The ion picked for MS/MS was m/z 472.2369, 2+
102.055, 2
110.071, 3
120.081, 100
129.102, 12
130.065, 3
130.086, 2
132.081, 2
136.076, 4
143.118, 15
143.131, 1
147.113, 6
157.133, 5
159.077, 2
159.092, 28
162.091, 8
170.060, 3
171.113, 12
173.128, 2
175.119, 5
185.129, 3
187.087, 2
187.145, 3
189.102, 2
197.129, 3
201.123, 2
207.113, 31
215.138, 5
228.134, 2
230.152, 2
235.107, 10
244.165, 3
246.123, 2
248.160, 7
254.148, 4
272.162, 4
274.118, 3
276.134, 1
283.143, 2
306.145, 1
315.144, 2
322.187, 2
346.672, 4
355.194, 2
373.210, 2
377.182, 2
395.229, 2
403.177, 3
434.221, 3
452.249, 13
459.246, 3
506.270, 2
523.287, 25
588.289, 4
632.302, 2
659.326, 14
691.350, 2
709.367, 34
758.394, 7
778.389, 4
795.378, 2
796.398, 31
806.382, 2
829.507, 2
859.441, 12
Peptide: FSWAGFTK
Conf.: 0.99
Mods: none | Molecular formula: C47H62N10O11 | Explained intensity: 67% | Bonds covered: 7 of 7
Fragment ions:
102.055, 2 [?]
110.071, 3 [?]
120.081, 100 [Imm-F]
129.102, 12 [y1-H2O]
130.065, 3 [?]
130.086, 2 [y1-NH3]
132.081, 2 [?]
136.076, 4 [?]
143.118, 15 [?]
143.131, 1 [?]
147.113, 6 [y1]
157.133, 5 [?]
159.077, 2 [?]
159.092, 28 [Imm-W]
162.091, 8 [?]
170.060, 3 [?]
171.113, 12 [?]
173.128, 2 [?]
175.119, 5 [?]
185.129, 3 [?]
187.087, 2 [?]
187.145, 3 [?]
189.102, 2 [?]
197.129, 3 [?]
201.123, 2 [?]
207.113, 31 [a2]
215.138, 5 [?]
228.134, 2 [?]
230.152, 2 [y2-H2O]
235.107, 10 [b2]
244.165, 3 [?]
246.123, 2 [int. SW-CO]
248.160, 7 [y2]
254.148, 4 [?]
272.162, 4 [?]
274.118, 3 [int. SW]
276.134, 1 [int. AGF]
283.143, 2 [?]
306.145, 1 [int. GFT]
315.144, 2 [int. WAG]
322.187, 2 [?]
346.672, 4 [y6-NH3++]
355.194, 2 [?]
373.210, 2 [?]
377.182, 2 [int. AGFT]
395.229, 2 [y3]
403.177, 3 [b3-H2O]
434.221, 3 [?]
452.249, 13 [y4]
459.246, 3 [?]
506.270, 2 [?]
523.287, 25 [y5]
588.289, 4 [?]
632.302, 2 [?]
659.326, 14 [?]
691.350, 2 [y6-H2O]
709.367, 34 [y6]
758.394, 7 [?]
778.389, 4 [y7-H2O]
795.378, 2 [?]
796.398, 31 [y7]
806.382, 2 [?]
829.507, 2 [?]
859.441, 12 [?]
Likely interfering peptide: VALTGLTVAEHFR [z=3] - b2 171.11, y1 175.12, y2 322.19, y3 459.25, y4 588.29, y5 659.33, y6 758.39, y7 859.44

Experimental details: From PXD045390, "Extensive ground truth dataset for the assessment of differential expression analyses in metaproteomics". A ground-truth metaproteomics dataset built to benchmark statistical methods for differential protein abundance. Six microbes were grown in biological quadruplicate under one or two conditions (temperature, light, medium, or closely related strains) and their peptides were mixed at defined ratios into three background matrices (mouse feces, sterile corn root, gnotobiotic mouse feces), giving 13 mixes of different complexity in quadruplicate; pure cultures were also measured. The sample was digested using trypsin. Setup: Orbitrap Exploris 480, HCD.